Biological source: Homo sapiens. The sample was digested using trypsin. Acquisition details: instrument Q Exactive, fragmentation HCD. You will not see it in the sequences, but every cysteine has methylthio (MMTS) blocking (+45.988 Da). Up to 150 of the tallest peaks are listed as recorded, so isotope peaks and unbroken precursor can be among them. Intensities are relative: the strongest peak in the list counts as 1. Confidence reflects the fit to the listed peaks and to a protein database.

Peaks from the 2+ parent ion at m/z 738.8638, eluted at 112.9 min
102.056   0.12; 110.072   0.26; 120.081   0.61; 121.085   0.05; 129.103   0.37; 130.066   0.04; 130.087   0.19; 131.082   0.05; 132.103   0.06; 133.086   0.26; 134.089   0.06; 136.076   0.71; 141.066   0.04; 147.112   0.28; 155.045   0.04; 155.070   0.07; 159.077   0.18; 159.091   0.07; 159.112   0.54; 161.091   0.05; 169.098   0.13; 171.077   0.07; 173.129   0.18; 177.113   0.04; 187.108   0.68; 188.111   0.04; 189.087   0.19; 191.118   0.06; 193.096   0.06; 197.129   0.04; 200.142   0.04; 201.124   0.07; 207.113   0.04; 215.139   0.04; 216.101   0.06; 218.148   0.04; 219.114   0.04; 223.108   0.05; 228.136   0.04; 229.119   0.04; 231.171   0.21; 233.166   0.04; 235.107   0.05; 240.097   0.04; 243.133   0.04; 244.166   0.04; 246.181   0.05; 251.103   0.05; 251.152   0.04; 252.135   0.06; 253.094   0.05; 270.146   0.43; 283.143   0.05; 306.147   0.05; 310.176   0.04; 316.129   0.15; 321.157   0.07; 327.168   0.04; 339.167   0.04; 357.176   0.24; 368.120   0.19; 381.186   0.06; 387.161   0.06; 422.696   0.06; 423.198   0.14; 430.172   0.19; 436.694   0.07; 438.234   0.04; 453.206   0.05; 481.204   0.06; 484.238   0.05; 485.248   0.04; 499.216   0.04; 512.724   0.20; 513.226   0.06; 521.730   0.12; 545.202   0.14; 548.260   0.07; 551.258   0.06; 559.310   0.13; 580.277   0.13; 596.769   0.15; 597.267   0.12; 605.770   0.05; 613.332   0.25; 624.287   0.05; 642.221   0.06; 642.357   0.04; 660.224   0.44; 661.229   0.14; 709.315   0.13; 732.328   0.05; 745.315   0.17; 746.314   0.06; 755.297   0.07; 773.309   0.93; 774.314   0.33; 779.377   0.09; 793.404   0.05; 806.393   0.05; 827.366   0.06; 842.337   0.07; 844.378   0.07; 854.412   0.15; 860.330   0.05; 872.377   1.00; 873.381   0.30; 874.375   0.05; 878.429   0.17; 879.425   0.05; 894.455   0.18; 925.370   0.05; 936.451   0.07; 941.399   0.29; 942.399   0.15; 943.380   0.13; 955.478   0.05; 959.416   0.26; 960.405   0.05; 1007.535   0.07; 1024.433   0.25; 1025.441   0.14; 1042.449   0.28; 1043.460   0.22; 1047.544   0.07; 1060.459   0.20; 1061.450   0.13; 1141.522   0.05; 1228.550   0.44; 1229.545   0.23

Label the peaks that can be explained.
102.056 = imm(E), 110.072 = imm(H), 132.103 = y1+, 136.076 = imm(Y), 231.171 = y2+, 368.120 = int. HDD, 387.161 = b6++, 430.172 = b3+, 436.694 = b7++, 481.204 = int. HDDI, 521.730 = b9-H2O++, 545.202 = b4+, 580.277 = b10++, 642.221 = b5-H2O+, 660.224 = b5+, 661.229 = b5+ isotope, 745.315 = a6+, 746.314 = a6+ isotope, 755.297 = b6-H2O+, 773.309 = b6+, 774.314 = b6+ isotope, 844.378 = a7+, 872.377 = b7+, 873.381 = b7+ isotope, 941.399 = b8-H2O+, 942.399 = b8-H2O+ isotope, 959.416 = b8+, 1042.449 = b9-H2O+, 1043.460 = b9-H2O+ isotope, 1047.544 = y10+, 1060.459 = b9+, 1141.522 = b10-H2O+, 1228.550 = b11-H2O+, 1229.545 = b11-H2O+ isotope

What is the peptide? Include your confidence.
YEHDDIVSTVSVL
P(correct): 99%